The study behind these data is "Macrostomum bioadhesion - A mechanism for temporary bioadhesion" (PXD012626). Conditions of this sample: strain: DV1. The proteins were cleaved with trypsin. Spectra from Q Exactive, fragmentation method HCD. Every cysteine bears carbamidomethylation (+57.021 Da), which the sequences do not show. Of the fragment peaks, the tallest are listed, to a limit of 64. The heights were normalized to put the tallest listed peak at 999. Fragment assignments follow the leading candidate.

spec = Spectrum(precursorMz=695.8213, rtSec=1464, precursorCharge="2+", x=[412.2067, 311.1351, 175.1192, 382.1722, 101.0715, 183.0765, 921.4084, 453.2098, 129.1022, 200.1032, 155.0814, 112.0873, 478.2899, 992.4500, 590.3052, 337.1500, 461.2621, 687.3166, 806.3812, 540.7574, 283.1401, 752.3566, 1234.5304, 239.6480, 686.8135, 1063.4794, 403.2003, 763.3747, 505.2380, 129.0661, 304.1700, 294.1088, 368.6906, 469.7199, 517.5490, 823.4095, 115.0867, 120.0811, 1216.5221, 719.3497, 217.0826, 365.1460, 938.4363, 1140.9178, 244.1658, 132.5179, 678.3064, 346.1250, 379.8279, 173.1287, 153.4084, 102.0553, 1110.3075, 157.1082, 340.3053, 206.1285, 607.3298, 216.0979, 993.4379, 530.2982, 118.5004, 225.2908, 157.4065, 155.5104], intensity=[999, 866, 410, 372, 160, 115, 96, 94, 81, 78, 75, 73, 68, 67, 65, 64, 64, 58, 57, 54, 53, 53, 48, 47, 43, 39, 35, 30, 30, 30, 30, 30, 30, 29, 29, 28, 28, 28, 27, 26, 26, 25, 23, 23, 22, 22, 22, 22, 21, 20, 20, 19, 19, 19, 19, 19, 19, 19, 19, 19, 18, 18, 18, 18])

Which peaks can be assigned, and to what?
412.2067 y6++ | 311.1351 b3 | 175.1192 y1 | 382.1722 b4 | 101.0715 immonium Q | 183.0765 b2 | 921.4084 y7-NH3 | 453.2098 b5 | 200.1032 internal AQ | 155.0814 a2 | 112.0873 immonium R-NH3 | 478.2899 y3 | 992.4500 y8-NH3 | 590.3052 y4-NH3 | 461.2621 y3-NH3 | 687.3166 prec-H2O++ isotope | 806.3812 y6-NH3 | 540.7574 y9++ | 283.1401 a3 | 686.8135 prec-H2O++ | 1063.4794 y9-NH3 | 403.2003 y6-H2O++ | 505.2380 y8++ | 294.1088 b3-NH3 | 469.7199 y7++ | 823.4095 y6 | 120.0811 immonium F | 1216.5221 b11 | 719.3497 y5-NH3 | 217.0826 internal SE | 365.1460 b4-NH3 | 938.4363 y7 | 346.1250 internal SEE | 102.0553 immonium E | 157.1082 y1-H2O | 607.3298 y4

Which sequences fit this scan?
[-17.0265]-QAQAADSEEFRR, probability 99%

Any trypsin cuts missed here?
Number missed: 1, directly after R11.

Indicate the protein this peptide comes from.
VWFD domain-containing protein (A0A1I8H5S9), residues 902 to 913; the same sequence is also encoded elsewhere (other genes: 3).

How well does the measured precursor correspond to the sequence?
Theoretical m/z = 695.8209, thus error = +0.5 ppm.